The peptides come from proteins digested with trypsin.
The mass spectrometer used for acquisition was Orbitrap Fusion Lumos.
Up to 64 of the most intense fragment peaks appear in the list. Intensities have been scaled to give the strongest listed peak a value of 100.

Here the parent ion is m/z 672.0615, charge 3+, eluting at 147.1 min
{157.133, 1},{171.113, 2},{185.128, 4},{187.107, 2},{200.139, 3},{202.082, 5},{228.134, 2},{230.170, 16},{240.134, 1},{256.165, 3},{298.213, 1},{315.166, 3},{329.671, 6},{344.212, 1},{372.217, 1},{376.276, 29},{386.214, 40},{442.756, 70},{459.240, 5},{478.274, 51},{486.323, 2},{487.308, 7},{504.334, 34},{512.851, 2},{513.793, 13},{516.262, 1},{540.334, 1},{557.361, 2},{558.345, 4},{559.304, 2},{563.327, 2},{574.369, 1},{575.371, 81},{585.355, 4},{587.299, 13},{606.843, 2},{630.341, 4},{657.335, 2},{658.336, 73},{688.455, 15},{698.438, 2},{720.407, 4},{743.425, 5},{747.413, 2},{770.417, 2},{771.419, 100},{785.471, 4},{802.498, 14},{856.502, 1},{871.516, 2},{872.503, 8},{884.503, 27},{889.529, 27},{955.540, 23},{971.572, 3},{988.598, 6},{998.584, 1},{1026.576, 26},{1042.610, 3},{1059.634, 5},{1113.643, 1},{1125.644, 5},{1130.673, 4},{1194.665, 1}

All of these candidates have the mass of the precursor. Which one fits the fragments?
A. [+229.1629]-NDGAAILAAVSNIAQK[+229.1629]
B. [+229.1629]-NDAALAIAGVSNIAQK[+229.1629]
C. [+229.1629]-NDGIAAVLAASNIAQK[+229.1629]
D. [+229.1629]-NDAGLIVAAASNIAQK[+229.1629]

A, [+229.1629]-NDGAAILAAVSNIAQK[+229.1629]. Matching b and y ions: 19 for A, 11 for B, 11 for C and 10 for D.

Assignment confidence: confident, 99%
Fragment ions: b6 = 771.419; y3 = 575.371; b5 = 658.336; y2 = 504.334; y1 = 376.276; y6 = 889.529; b7 = 884.503; b9 = 1026.576; b8 = 955.540; tag ion = 230.170; y4 = 688.455; y5 = 802.498; b4 = 587.299; y6-NH3 = 872.503; y2-NH3 = 487.308; y7 = 988.598; b2 = 459.240; int(SN) = 202.082; y8 = 1059.634; a6 = 743.425; b10 = 1125.644; int(AI) = 185.128; a5 = 630.341; y5-NH3 = 785.471; y9 = 1130.673; y3-NH3 = 558.345; int(SNI) = 315.166; y7-NH3 = 971.572; int(AAI) = 256.165; int(NI-CO) = 200.139; y8-NH3 = 1042.610; int(VS) = 187.107; a4 = 559.304; y2-H2O = 486.323; y6-H2O = 871.516; int(NI) = 228.134; int(AV) = 171.113; y3-H2O = 557.361; int(AIL) = 298.213; a9 = 998.584; b3 = 516.262; a7 = 856.502; b11-H2O = 1194.665; int(AI-CO) = 157.133; y9-NH3 = 1113.643; b1 = 344.212